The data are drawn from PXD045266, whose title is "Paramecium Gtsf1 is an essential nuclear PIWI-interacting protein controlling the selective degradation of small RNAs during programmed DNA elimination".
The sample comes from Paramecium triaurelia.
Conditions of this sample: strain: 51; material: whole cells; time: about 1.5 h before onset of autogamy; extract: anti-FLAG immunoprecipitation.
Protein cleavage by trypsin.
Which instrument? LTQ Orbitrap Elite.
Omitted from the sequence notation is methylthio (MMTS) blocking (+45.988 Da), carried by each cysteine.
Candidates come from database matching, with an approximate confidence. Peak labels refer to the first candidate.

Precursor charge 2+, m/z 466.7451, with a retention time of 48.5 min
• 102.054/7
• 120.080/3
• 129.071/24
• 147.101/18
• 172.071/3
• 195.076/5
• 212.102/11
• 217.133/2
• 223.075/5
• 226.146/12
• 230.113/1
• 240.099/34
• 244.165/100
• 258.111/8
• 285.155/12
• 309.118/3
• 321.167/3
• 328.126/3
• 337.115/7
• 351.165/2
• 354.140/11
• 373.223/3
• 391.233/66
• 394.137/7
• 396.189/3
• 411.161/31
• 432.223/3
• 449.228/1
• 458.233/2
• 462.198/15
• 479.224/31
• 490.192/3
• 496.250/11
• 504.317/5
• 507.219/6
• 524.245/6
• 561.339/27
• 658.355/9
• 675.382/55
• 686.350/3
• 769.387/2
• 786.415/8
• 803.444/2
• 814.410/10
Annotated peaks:
244.165: y2 +PK
391.233: y3 +F
504.317: y4 +I
561.339: y5 +G
675.382: y6 +N
803.444: y7 +Q
258.111: b2 +EQ
373.223: y3-H2O
658.355: y6-NH3
786.415: y7-NH3
240.099: b2-H2O
354.140: b3-H2O
411.161: b4-H2O
524.245: b5-H2O
102.054: a1
230.113: a2
458.233: parent-NH3 2+
172.071: int NG
285.155: int NGI
432.223: int NGIF
120.080: F immonium
Match: EQNGIFPK [99%]
Modified residues: none
Formula: C42H65N11O13
Calculated mass: 931.4763 Da
Error: -0.7 ppm
Intensity explained: 68%
Backbone bonds with an ion: 6 of 7
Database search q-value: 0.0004
Precursor neutral mass: 931.476 Da
Residues the ladder does not order: P7-K8